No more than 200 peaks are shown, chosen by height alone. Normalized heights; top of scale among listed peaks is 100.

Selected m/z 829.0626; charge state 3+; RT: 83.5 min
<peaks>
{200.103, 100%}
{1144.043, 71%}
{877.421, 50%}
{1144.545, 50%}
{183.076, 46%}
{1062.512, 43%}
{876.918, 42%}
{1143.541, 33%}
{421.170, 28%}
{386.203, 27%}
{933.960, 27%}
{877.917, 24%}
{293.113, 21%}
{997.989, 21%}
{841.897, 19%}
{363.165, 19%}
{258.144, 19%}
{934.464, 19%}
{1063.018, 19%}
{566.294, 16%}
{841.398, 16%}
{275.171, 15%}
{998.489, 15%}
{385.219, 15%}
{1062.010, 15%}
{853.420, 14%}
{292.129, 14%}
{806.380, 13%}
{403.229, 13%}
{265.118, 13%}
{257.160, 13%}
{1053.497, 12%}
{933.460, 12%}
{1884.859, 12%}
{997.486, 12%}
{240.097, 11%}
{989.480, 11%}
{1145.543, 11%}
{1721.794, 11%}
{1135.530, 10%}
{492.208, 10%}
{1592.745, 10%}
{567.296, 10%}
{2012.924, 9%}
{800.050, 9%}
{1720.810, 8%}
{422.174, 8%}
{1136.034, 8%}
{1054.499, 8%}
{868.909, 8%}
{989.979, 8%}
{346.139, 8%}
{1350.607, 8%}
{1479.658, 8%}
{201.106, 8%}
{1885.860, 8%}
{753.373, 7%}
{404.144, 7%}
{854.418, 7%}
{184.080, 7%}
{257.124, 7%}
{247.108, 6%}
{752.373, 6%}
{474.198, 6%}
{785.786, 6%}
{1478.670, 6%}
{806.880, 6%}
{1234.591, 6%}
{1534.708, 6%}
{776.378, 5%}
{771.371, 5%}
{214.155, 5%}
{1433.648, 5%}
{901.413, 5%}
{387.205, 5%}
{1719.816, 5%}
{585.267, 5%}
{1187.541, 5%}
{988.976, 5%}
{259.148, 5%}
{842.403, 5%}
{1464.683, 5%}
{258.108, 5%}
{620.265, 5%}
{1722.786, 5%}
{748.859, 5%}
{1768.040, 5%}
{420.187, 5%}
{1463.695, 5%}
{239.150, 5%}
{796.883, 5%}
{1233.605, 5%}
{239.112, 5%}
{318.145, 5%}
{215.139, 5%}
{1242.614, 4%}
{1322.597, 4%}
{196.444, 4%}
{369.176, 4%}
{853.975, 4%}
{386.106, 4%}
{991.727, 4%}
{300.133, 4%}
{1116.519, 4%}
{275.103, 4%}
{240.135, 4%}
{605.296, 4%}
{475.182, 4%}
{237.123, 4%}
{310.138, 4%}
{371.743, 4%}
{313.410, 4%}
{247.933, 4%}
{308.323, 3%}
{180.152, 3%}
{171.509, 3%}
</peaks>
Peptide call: AQYEQIAANSRAEAETWYQQK - confident, 99%
Calculated mass: 2484.1670 Da
Mass error: -0.4 ppm
Matched intensity: 71%
Protein: Keratin 5 (LOC115584555, A0A671UA90)
Species: Sparus aurata
Precursor neutral mass: 2484.166 Da
What each peak is: [(200.103, "b(2)"), (1144.043, "y(19)++ iso1"), (877.421, "y(15)++ iso1"), (1144.545, "y(19)++ iso2"), (183.076, "b(2)-NH3"), (876.918, "y(15)++"), (1143.541, "y(19)++"), (421.170, "internal-QYE"), (386.203, "y(3)-NH3"), (933.960, "y(16)++ iso1"), (877.917, "y(15)++ iso2"), (293.113, "internal-YE"), (997.989, "y(17)++ iso1"), (841.897, "y(14)++ iso1"), (363.165, "b(3)"), (258.144, "y(2)-NH3"), (934.464, "y(16)++ iso2"), (566.294, "y(4)"), (841.398, "y(14)++"), (275.171, "y(2)"), (998.489, "y(17)++ iso2"), (385.219, "y(3)-H2O"), (1062.010, "y(18)++"), (853.420, "y(6)"), (292.129, "internal-QY"), (403.229, "y(3)"), (265.118, "internal-YE-CO"), (257.160, "y(2)-H2O"), (1053.497, "y(8)"), (933.460, "y(16)++"), (997.486, "y(17)++"), (240.097, "internal-EQ-H2O"), (989.480, "y(17)-NH3++ iso1"), (492.208, "b(4)"), (1592.745, "y(13)-H2O"), (567.296, "y(4) iso1"), (422.174, "internal-QYE iso1"), (1054.499, "y(8) iso1"), (989.979, "y(17)-NH3++ iso2"), (346.139, "b(3)-NH3"), (201.106, "b(2) iso1"), (854.418, "y(6) iso1"), (184.080, "b(2)-NH3 iso1"), (257.124, "internal-QQ"), (752.373, "y(5)"), (474.198, "b(4)-H2O"), (387.205, "y(3)-NH3 iso1"), (988.976, "y(17)-NH3++"), (259.148, "y(2)-NH3 iso1"), (842.403, "y(14)++ iso2"), (258.108, "internal-EQ"), (620.265, "b(5)"), (748.859, "y(12)++"), (420.187, "internal-YQQ"), (275.103, "internal-YE-H2O"), (475.182, "b(4)-NH3")]

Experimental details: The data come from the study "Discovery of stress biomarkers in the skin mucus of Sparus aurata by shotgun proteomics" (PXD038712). The specimen is from Sparus aurata. Conditions of this sample: material: skin mucus; treatment: hypoxia. Proteolysis was carried out with trypsin. Tandem mass spectra were obtained on Q Exactive.